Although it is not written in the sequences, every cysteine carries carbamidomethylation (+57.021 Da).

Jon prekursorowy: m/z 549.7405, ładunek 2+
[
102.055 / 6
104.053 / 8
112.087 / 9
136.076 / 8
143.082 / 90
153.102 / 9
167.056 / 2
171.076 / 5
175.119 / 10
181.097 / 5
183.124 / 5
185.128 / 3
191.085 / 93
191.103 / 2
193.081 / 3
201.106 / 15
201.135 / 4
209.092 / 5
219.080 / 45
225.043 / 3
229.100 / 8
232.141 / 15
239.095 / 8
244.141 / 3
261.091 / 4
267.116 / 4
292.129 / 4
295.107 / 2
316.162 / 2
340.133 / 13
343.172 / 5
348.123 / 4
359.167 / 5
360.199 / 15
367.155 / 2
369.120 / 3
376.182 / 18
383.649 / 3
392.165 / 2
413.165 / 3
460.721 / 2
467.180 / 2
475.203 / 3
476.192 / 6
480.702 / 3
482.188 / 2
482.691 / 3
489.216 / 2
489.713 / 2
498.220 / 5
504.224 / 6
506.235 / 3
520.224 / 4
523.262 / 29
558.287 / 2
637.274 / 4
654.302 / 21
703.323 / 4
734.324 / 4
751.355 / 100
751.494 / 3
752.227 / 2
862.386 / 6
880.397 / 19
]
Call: SMEPMYQGR - secure, 99%
Elemental formula: C45H71N13O15S2 | Monoisotopic mass: 1097.4634 Da | Precursor mass error: +2.8 ppm | Share of listed intensity explained: 66% | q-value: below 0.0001 | Residues whose order the peaks leave open: S1-M2
Matched peaks:
mz,ion
751.36,y6
191.09,a2
219.08,b2
523.26,y4
654.30,y5
880.40,y7
376.18,y6++
360.20,y3
201.11,PM-CO internal
232.14,y2
175.12,y1
112.09,immonium R-NH3
136.08,immonium Y
229.10,PM internal
104.05,immonium M
862.39,y7-H2O
102.06,immonium E
343.17,y3-NH3
261.09,ME internal
734.32,y6-NH3
292.13,YQ internal
637.27,y5-NH3
348.12,b3
520.22,PMYQ internal
506.24,y4-NH3
392.17,PMY internal

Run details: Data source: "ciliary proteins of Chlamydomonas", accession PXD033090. Sample species: Chlamydomonas reinhardtii. Protease used: trypsin. Fragmentation: HCD; instrument: Q Exactive HF.